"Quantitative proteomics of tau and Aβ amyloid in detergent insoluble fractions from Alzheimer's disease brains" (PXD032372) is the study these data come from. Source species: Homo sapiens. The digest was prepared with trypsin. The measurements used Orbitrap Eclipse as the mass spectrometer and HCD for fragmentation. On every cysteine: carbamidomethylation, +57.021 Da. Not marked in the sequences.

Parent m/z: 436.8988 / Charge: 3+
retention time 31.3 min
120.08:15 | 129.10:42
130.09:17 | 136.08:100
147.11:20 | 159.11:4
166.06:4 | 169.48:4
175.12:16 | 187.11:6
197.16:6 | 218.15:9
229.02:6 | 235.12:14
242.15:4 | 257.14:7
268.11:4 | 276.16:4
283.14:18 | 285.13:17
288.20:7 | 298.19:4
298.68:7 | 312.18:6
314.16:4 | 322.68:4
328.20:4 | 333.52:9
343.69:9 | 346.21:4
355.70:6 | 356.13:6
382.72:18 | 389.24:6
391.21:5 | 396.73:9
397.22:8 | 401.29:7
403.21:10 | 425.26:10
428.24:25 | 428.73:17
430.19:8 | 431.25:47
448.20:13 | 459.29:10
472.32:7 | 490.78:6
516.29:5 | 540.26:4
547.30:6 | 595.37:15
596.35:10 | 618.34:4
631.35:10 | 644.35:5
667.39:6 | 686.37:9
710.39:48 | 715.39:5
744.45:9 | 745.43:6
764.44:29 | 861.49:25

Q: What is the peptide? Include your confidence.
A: YFHPPAHLQAK
Estimated probability: 99%

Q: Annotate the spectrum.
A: 120.08 [imm(F)]; 129.10 [y(1)-H2O]; 130.09 [y(1)-NH3]; 136.08 [imm(Y)]; 147.11 [y(1)]; 218.15 [y(2)]; 235.12 [internal HP]; 242.15 [internal LQ]; 257.14 [internal FH-CO]; 283.14 [a(2)]; 285.13 [internal FH]; 298.68 [y(5)++]; 328.20 [y(3)-H2O]; 333.52 [y(9)+++]; 346.21 [y(3)]; 382.72 [y(7)++]; 403.21 [internal HPPA]; 430.19 [b(3)-H2O]; 431.25 [y(8)++]; 448.20 [b(3)]; 459.29 [y(4)]; 516.29 [internal PPAHL]; 547.30 [internal PAHLQ]; 596.35 [y(5)]; 644.35 [internal PPAHLQ]; 667.39 [y(6)]; 764.44 [y(7)]; 861.49 [y(8)]